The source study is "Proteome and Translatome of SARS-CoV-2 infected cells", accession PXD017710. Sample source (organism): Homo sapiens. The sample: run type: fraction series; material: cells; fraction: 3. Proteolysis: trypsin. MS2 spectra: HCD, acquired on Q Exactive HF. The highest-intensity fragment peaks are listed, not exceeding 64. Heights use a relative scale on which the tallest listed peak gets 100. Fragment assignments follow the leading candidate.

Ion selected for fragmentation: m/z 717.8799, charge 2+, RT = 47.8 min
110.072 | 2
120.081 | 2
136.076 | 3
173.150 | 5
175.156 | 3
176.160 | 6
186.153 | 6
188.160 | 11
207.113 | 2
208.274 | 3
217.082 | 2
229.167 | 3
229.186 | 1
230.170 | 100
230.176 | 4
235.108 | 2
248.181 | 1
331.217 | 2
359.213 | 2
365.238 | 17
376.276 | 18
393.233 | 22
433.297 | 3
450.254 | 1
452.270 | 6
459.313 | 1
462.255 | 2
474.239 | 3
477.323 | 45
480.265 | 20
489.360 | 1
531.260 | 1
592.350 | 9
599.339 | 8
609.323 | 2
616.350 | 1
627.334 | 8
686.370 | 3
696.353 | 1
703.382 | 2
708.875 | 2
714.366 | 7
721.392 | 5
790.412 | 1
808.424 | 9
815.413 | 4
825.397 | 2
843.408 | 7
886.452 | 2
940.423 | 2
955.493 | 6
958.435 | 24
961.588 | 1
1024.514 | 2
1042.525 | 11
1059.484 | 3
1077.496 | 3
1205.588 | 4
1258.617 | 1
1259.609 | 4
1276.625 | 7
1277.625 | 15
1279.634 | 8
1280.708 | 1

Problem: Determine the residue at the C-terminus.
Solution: K, lysine.

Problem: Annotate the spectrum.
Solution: 376.28 -> y1, 477.32 -> y2, 592.35 -> y3, 721.39 -> y4, 808.42 -> y5, 955.49 -> y6, 1042.53 -> y7, 393.23 -> b1, 480.27 -> b2, 627.33 -> b3, 714.37 -> b4, 843.41 -> b5, 958.44 -> b6, 1059.48 -> b7, 459.31 -> y2-H2O, 703.38 -> y4-H2O, 790.41 -> y5-H2O, 1024.51 -> y7-H2O, 462.26 -> b2-H2O, 609.32 -> b3-H2O, 696.35 -> b4-H2O, 825.40 -> b5-H2O, 940.42 -> b6-H2O, 365.24 -> a1, 452.27 -> a2, 599.34 -> a3, 686.37 -> a4, 815.41 -> a5, 708.88 -> parent-H2O++, 207.11 -> internal SF-CO, 217.08 -> internal SE, 235.11 -> internal SF, 120.08 -> immonium F, 136.08 -> immonium Y, 230.17 -> cleaved tag

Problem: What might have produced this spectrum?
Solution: (+229.16)-YSFSEDTK(+229.16) (confidence 99%)